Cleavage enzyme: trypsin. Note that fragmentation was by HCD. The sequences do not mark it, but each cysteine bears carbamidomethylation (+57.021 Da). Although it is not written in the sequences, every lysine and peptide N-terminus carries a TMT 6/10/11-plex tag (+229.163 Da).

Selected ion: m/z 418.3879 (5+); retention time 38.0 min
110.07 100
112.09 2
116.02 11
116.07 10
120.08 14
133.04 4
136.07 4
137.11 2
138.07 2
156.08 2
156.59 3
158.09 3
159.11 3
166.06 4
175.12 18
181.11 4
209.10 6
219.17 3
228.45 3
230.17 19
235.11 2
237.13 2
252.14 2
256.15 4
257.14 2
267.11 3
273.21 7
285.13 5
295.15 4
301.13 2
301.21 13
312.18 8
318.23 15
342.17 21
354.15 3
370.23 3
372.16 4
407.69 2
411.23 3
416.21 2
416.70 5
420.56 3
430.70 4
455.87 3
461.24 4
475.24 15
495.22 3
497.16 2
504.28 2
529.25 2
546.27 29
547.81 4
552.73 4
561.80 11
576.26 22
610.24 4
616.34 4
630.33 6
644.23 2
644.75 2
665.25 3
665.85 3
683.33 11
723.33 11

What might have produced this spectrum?
ACDFHEDDSVHAYHR
Posterior probability: 99%

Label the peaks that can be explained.
immonium H 110.07 | y4 546.27 | b3 576.26 | y5(2+) 342.17 | cleaved tag 230.17 | y1 175.12 | y3 475.24 | immonium F 120.08 | b1 301.21 | b4 723.33 | y5 683.33 | y2 312.18 | a1 273.21 | int HA 209.10 | int FH 285.13 | int HA-CO 181.11 | b2 461.24 | b8(2+) 610.24 | immonium C(cam) 133.04 | b7(2+) 552.73 | b5(2+) 430.70 | y2-NH3 295.15 | immonium Y 136.07 | int HAY 372.16 | y1-NH3 158.09 | b6(2+) 495.22 | int HE 267.11 | y11(3+) 455.87 | y5(3+) 228.45 | y2(2+) 156.59 | y4-NH3 529.25 | int VH 237.13 | int AY 235.11 | int YH 301.13 | int HEDD 497.16 | b9-H2O(2+) 644.75 | int FH-CO 257.14 | immonium R-NH3 112.09